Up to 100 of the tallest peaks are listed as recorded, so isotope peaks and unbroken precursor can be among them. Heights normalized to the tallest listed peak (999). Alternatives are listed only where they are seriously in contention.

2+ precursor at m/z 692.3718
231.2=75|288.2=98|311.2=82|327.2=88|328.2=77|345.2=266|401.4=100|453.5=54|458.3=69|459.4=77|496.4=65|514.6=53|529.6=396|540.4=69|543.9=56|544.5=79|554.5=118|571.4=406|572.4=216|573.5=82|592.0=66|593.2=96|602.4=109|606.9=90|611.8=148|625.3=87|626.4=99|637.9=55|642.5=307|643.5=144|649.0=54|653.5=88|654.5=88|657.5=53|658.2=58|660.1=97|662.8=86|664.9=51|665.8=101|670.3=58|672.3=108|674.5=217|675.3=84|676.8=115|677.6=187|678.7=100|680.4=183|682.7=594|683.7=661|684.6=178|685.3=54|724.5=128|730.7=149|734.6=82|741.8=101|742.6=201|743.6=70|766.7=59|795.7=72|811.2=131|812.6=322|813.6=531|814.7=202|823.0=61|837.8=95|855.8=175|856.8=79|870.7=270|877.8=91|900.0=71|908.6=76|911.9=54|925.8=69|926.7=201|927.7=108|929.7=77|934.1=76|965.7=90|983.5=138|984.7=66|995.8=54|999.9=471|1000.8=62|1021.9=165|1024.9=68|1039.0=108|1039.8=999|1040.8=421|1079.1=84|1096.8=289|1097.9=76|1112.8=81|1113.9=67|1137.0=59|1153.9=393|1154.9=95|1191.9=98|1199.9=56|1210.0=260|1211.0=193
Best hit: SLEEIQLLINPD
Conf.: 99%
Mods: none | Chemical formula: C61H102N14O22 | Precursor error: -0.2 ppm | Explained intensity: 36% | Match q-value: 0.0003 | Precursor neutral mass: 1382.729 Da | Order not fixed by the main ion series: S1-E4, Q6-L7, P11-D12
Labelled peaks: 231.2 -> y2+, 345.2 -> y3+, 458.3 -> y4+, 571.4 -> y5+, 812.6 -> y7+, 925.8 -> y8+, 459.4 -> b4+, 572.4 -> b5+, 813.6 -> b7+, 926.7 -> b8+, 1039.8 -> b9+, 1153.9 -> b10+, 544.5 -> a5+, 554.5 -> b5-H2O+ or y5-NH3+, 683.7 -> parent-H2O++, 573.5 -> b5+ M+1, 814.7 -> b7+ M+1, 927.7 -> b8+ M+1, 1040.8 -> b9+ M+1, 1154.9 -> b10+ M+1

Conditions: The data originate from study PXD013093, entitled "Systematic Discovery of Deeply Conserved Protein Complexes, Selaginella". The sample under study is from Selaginella moellendorffii. Sample details: run type: fraction series; material: green tissue; extract: native protein extract, size exclusion chromatography; fraction: SEC fraction 04. Proteolysis: trypsin. Spectrometer: Orbitrap Fusion Lumos. The fragment scans are low resolution (about ±0.5 m/z).